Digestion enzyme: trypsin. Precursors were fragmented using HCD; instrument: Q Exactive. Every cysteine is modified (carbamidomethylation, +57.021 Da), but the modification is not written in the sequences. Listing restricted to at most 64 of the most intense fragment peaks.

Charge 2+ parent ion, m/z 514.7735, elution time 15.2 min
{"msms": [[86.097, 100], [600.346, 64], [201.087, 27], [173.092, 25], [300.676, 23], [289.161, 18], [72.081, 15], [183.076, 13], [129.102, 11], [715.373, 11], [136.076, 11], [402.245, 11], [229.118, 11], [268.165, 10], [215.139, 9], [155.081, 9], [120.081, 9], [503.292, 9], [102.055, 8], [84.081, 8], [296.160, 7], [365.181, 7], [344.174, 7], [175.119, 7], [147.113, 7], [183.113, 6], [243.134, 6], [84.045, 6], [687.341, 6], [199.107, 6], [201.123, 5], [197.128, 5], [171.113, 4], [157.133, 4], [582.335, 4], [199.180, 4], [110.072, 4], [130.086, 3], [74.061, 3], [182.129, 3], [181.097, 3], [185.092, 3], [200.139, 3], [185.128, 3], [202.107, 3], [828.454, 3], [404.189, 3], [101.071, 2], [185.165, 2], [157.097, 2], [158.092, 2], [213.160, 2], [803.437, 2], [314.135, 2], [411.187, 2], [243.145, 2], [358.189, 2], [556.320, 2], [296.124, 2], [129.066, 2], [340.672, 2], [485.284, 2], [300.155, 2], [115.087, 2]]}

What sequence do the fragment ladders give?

The precursor at m/z 514.7735, charge 2+, has a neutral mass of 1027.532 Da.

Reading from the C-terminal end, the y series starts at water plus a proton (19.018):
y1 175.119: +156.101 = R
y(n) 289.161: +114.042 = a mass that would fit N, or G + G
y(n) 402.245: +113.084 = L/I
y(n) 503.292: +101.047 = T
y(n) 600.346: +97.054 = P
y(n) 715.373: +115.027 = D
y(n) 828.454: +113.081 = L/I
Going from the last y ion to the whole peptide (MH+): 200.09 = a gap that fits A + E (order open)

These steps get as far as <200.09>LDPTL<114.042>R, leaving the gaps open. Leu and Ile weigh the same, so both are written L.

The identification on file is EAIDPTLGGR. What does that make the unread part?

200.09 = EA (calculated 200.080)
114.042 = GG (calculated 114.043)
Calculated mass 1027.530 Da; observed 1027.532 Da.

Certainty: almost certain, 99%
Fragment matches: y1 (175.119) | y3 (289.161) | y4 (402.245) | y5 (503.292) | y6 (600.346) | y6 2+ (300.676) | y7 (715.373) | y7 2+ (358.189) | y8 (828.454) | b2 (201.087) | y1-NH3 (158.092) | y5-H2O (485.284) | y5-H2O 2+ (243.145) | y6-H2O (582.335) | b2-H2O (183.076) | b3-H2O (296.160) | b4-H2O (411.187) | a1 (102.055) | a2 (173.092) | int AI-CO (157.133) | int LG (171.113) | int PT-H2O (181.097) | int AI (185.128) | int TL-H2O (197.128) | int PT (199.107) | int ID-CO (201.123) | int TL (215.139) | int ID (229.118) | int DPT-H2O (296.124) | int AID (300.155) | int DPT (314.135) | T immonium (74.061) | E-H2O immonium (84.045) | L/I immonium (86.097)